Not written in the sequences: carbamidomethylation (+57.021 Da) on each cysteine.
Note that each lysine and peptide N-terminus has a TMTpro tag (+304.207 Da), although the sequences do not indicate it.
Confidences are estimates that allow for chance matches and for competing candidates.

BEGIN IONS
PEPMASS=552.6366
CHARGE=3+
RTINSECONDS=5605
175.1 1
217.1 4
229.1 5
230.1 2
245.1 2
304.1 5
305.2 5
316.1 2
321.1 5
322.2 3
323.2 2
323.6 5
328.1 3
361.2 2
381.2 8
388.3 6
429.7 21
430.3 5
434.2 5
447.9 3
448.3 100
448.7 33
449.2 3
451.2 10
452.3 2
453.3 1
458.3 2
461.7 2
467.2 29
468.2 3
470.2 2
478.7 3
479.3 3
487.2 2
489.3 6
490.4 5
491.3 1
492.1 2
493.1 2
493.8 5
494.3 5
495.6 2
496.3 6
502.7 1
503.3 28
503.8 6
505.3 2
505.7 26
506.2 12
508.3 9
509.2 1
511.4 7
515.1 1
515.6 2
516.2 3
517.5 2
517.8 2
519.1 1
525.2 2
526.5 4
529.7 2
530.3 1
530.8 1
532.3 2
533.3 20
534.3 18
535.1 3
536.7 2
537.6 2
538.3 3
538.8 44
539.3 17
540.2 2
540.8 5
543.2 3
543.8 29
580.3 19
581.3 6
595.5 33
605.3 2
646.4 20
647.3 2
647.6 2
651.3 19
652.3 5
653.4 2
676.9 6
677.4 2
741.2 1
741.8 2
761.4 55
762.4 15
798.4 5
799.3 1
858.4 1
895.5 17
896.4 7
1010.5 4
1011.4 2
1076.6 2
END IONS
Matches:
1. EVLDPFALYER: confident
Mods: only the fixed ones | Precursor mass error: -0.7 ppm | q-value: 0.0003 | Source protein: 2-oxoadipate dioxygenase/decarboxylase (KY5_7873c, A0A291QME2) | Position in protein: 408-418 | Measured neutral mass: 1654.888 Da
Annotated peaks: {"y2": 304.1, "b4^2": 381.2, "b5^2": 429.7, "b1": 434.2, "y7^2": 448.3, "y3": 467.2, "y3 iso1": 468.2, "b6^2": 503.3, "y8^2": 505.7, "b2": 533.3, "b7^2": 538.8, "y4": 580.3, "y4 iso1": 581.3, "b8^2": 595.5, "b3": 646.4, "b3 iso1": 647.3, "y5": 651.3, "y5 iso1": 652.3, "b9^2": 676.9, "b4": 761.4, "b4 iso1": 762.4, "y6": 798.4, "y6 iso1": 799.3, "y7": 895.5, "y7 iso1": 896.4, "y8": 1010.5, "y8 iso1": 1011.4, "b7": 1076.6}

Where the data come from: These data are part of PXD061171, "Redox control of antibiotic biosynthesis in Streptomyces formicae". The material is from Streptomyces formicae. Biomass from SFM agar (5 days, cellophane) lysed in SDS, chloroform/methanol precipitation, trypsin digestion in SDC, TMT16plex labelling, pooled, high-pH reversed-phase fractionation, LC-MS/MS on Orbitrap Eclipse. Sample details: material: whole-cell biomass; medium: SFM agar; time: 5 days growth. Proteins were cut into peptides with trypsin. Peptides were fragmented with CID and the spectra were recorded on Orbitrap Eclipse. Fragment masses are of low resolution, good to about 0.5 m/z.